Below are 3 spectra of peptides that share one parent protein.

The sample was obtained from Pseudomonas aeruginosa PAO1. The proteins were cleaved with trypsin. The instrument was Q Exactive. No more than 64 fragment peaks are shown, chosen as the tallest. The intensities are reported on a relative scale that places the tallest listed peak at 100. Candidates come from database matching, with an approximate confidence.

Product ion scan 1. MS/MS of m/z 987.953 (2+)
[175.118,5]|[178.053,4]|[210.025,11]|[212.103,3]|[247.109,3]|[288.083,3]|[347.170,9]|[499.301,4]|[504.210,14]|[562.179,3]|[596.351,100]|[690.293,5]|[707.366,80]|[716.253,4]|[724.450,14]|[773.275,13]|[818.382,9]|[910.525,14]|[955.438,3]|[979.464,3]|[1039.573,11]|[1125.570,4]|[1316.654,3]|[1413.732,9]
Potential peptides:
  [Gln->pyro-Glu]-QYGDDPGGYEWKPPAGVR	high
What each peak is: 175.118 -> y1 | 499.301 -> y5 | 596.351 -> y6 | 724.450 -> y7 | 910.525 -> y8 | 1039.573 -> y9 | 1413.732 -> y13 | 707.366 -> y13^2+ | 562.179 -> b5 | 716.253 -> b7 | 773.275 -> b8 | 690.293 -> b12^2+ | 247.109 -> a2 | 212.103 -> int PGG | 288.083 -> int GDD | 504.210 -> int PGGYE

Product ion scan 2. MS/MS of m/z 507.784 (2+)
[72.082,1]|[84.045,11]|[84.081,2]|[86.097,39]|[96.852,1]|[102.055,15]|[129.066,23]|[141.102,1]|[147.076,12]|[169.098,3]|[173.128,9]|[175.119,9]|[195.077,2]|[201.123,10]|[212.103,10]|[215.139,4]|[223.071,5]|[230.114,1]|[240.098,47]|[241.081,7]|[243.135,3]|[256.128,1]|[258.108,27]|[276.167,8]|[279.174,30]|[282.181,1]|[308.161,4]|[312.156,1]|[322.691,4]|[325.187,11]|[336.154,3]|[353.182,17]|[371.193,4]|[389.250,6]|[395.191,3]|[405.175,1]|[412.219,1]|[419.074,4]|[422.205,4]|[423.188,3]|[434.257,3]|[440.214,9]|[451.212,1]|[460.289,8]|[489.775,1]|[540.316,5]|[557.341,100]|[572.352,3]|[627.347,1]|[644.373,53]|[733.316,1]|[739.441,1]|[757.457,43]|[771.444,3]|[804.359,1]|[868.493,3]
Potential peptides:
  EQLSPALTR	high
What each peak is: 175.119 -> y1 | 276.167 -> y2 | 389.250 -> y3 | 460.289 -> y4 | 557.341 -> y5 | 279.174 -> y5^2+ | 644.373 -> y6 | 322.691 -> y6^2+ | 757.457 -> y7 | 258.108 -> b2 | 371.193 -> b3 | 540.316 -> y5-NH3 | 627.347 -> y6-NH3 | 739.441 -> y7-H2O | 868.493 -> y8-NH3 | 434.257 -> y8-H2O^2+ | 240.098 -> b2-H2O | 241.081 -> b2-NH3 | 353.182 -> b3-H2O | 440.214 -> b4-H2O | 102.055 -> a1 | 230.114 -> a2 | 141.102 -> int PA-CO | 169.098 -> int PA | 173.128 -> int LS-CO | 201.123 -> int LS | 215.139 -> int LT | 256.128 -> int SPA | 282.181 -> int PAL | 84.045 -> immonium E-H2O | 86.097 -> immonium L/I

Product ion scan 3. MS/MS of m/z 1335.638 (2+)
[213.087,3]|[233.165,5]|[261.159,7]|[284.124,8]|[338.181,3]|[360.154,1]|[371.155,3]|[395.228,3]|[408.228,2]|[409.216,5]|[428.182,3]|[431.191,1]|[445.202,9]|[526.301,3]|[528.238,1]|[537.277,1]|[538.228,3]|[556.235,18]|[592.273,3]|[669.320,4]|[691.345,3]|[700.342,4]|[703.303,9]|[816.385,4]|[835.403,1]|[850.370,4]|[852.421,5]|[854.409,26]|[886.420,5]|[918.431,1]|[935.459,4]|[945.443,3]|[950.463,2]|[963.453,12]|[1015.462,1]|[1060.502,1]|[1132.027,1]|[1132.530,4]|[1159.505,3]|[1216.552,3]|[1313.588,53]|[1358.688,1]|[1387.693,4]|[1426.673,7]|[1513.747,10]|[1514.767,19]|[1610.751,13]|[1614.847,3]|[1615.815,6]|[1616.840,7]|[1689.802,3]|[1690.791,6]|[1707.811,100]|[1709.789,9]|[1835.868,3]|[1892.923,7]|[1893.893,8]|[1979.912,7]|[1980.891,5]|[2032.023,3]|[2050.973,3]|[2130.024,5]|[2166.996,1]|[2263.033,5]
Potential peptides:
  IFFPDASGQPPSLPGGSEWYQAYR	high
What each peak is: 338.181 -> y2 | 409.216 -> y3 | 537.277 -> y4 | 700.342 -> y5 | 886.420 -> y6 | 1015.462 -> y7 | 1159.505 -> y9 | 1216.552 -> y10 | 1313.588 -> y11 | 1426.673 -> y12 | 1610.751 -> y14 | 1707.811 -> y15 | 854.409 -> y15^2+ | 1835.868 -> y16 | 918.431 -> y16^2+ | 1979.912 -> y18 | 2050.973 -> y19 | 2263.033 -> y21 | 1132.027 -> y21^2+ | 261.159 -> b2 | 408.228 -> b3 | 691.345 -> b6 | 835.403 -> b8 | 963.453 -> b9 | 1060.502 -> b10 | 1689.802 -> y15-H2O | 1690.791 -> y15-NH3 | 945.443 -> b9-H2O | 233.165 -> a2 | 935.459 -> a9 | 213.087 -> int PD | 284.124 -> int PDA | 360.154 -> int FPD | 371.155 -> int PDAS | 395.228 -> int PPSL | 431.191 -> int FPDA | 556.235 -> int PDASGQ

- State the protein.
  FAD-binding FR-type domain-containing protein (PA2033, Q9I282).

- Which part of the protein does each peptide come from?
  EQLSPALTR (17-25), IFFPDASGQPPSLPGGSEWYQAYR (47-70), QYGDDPGGYEWKPPAGVR (129-146).

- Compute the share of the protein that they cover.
  In residues: 51 of 302, or 17%.